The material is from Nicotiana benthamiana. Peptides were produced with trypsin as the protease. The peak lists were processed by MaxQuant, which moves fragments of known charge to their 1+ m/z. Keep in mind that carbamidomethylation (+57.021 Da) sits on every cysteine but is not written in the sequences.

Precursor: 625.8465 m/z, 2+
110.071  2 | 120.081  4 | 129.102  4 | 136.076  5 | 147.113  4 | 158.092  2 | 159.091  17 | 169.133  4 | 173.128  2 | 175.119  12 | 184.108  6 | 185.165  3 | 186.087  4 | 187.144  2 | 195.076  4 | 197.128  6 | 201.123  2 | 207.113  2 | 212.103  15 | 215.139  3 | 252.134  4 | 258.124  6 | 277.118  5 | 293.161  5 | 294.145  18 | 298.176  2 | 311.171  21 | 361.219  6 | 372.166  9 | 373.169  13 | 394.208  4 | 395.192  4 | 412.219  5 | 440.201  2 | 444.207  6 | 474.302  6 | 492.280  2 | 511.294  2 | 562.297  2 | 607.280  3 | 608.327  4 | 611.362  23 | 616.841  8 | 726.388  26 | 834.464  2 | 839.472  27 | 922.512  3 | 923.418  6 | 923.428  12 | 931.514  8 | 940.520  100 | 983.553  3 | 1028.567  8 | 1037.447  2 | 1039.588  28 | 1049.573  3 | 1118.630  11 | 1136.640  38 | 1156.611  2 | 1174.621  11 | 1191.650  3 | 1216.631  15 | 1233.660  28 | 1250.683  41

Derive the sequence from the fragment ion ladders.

The precursor at m/z 625.8465, charge 2+, has a neutral mass of 1249.678 Da.

y series read C-terminus first; origin at water plus a proton (19.018):
y1 175.119: +156.101 = R
y3 361.219: +186.100 = a gap (could be S + V, in either order)
y4 474.302: +113.083 = L/I
y5 611.362: +137.060 = H
y6 726.388: +115.026 = D
y7 839.472: +113.084 = L/I
y8 940.520: +101.048 = T
y9 1039.588: +99.068 = V
y10 1136.640: +97.052 = P
MH+ - last y ion: 114.05 = N

Take a proton (1.007) as the start and read the b series from the N-terminus:
b2 212.103: +211.096 = a gap (could be N + P, in either order)
b3 311.171: +99.068 = V
b4 412.219: +101.048 = T

From these steps alone: NPVTLDHL<186.100>R. Leu and Ile weigh the same, so both are written L.

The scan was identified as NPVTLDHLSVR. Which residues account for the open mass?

186.100 Da is SV, whose residues add up to 186.100.
The whole peptide comes to 1249.678 Da, against 1249.678 measured.

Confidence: high, 99%
Marked peaks: 940.520 is y8 | 1250.683 is p | 1136.640 is y10 | 1039.588 is y9 | 839.472 is y7 | 726.388 is y6 | 611.362 is y5 | 311.171 is b3 | 294.145 is b3-NH3 | 212.103 is b2 | 175.119 is y1 | 1118.630 is y10-H2O | 616.841 is p-H2O^2 | 184.108 is a2 | 474.302 is y4 | 197.128 is internal-PV | 361.219 is y3 | 293.161 is b3-H2O | 412.219 is b4 | 169.133 is internal-PV-CO | 195.076 is b2-NH3 | 394.208 is b4-H2O | 395.192 is b4-NH3 | 215.139 is internal-TL | 922.512 is y8-H2O | 110.071 is imm H | 173.128 is internal-VT-CO | 158.092 is y1-NH3 | 298.176 is internal-PVT | 201.123 is internal-VT | 511.294 is y9-H2O^2 | 187.144 is internal-TL-CO